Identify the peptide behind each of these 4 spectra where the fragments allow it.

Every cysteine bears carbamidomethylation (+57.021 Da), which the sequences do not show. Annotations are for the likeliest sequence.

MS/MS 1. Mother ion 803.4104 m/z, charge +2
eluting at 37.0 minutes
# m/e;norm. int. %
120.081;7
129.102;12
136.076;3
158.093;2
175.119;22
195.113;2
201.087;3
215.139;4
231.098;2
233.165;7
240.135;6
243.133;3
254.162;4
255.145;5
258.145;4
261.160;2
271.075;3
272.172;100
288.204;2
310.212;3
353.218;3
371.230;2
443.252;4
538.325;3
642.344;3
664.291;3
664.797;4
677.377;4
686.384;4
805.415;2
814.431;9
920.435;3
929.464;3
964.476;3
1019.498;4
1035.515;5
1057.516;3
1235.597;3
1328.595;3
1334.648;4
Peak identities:
mz,ion
136.076,Imm-Y
158.093,y1-NH3
175.119,y1
201.087,internal AE
215.139,internal EI-CO
240.135,b2-H2O
243.133,internal EI
254.162,y2-H2O
255.145,y2-NH3
258.145,b2
272.172,y2
353.218,b3-H2O
371.230,b3
642.344,b6
686.384,y6
805.415,b7
920.435,b8
964.476,y8
1019.498,b9
1035.515,y9
1235.597,y11
1334.648,b12
Shortlist:
1. KEIAEAYDVLSDPR [near certain]
Protein match: DnaJ homolog subfamily B member 1 (DNAJB1, P25685)
Protein positions: 46-59

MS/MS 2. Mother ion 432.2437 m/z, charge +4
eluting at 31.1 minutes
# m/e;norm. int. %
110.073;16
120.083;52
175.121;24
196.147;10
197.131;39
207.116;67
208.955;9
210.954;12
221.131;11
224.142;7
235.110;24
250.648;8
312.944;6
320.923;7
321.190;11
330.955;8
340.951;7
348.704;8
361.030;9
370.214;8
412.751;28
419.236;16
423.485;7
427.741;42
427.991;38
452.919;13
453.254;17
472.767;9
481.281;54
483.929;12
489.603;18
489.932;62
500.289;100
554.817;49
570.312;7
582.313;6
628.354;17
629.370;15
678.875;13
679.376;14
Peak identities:
mz,ion
110.073,Imm-H
120.083,Imm-F
224.142,b2-H2O
321.190,y8 3+
348.704,y6 2+
370.214,b3
412.751,y7 2+
419.236,y10 3+
427.741,precursor-H2O 4+
427.991,precursor-NH3 4+
452.919,y11 3+
453.254,b4-H2O
472.767,y8-NH3 2+
481.281,y8 2+
554.817,y9 2+
628.354,y10 2+
678.875,y11 2+
679.376,y6-NH3
Shortlist:
1. QIQTFFHKHLNGKK [likely]

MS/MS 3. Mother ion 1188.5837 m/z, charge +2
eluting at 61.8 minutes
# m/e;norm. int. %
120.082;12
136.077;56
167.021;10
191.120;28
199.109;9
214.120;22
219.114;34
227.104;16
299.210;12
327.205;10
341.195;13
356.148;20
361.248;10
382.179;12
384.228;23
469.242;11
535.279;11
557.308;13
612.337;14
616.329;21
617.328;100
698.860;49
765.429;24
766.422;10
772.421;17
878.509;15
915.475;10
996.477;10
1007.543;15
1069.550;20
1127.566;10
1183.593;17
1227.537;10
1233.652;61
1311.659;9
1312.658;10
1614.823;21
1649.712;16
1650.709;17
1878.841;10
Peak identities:
mz,ion
120.082,Imm-F
136.077,Imm-Y
191.120,internal AF-CO
199.109,internal PE-CO
219.114,internal AF
227.104,internal PE
356.148,internal PEE
361.248,y3
382.179,internal AFY
617.328,y11 2+
698.860,y12 2+
765.429,y7
878.509,y8
1233.652,y11
1614.823,y14
Shortlist:
1. (ac)-YKGENKAFYPEEISSMVLTK [very likely]
Protein match: Heat shock 70 kDa protein 1-like (HSPA1L, P34931)
Protein positions: 109-128

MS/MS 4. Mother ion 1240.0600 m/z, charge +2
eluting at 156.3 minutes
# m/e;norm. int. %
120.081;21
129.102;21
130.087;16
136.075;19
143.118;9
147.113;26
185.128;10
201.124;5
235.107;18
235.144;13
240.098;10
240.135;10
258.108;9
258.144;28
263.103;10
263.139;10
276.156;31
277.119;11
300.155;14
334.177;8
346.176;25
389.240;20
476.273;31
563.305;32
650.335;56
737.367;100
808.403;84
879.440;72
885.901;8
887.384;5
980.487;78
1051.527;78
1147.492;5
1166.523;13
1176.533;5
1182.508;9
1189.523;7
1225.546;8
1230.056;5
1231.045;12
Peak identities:
mz,ion
120.081,Imm-F
129.102,y1-H2O
130.087,y1-NH3
136.075,Imm-Y
147.113,y1
185.128,internal AL
201.124,internal SL
235.107,internal DF-CO
235.144,internal YV-CO
240.098,internal EQ-H2O
258.108,internal EQ
258.144,y2-H2O
263.103,internal DF
263.139,internal YV
276.156,y2
277.119,internal FE
300.155,internal ALD
334.177,internal YVA
389.240,y3
476.273,y4
563.305,y5
650.335,y6
737.367,y7
808.403,y8
879.440,y9
980.487,y10
1051.527,y11
1231.045,precursor-H2O 2+
Shortlist:
1. (ac)-CYVALDFEQEMATAASSSSLEK [near certain]

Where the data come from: The sample derives from Homo sapiens. The fragments were produced by HCD.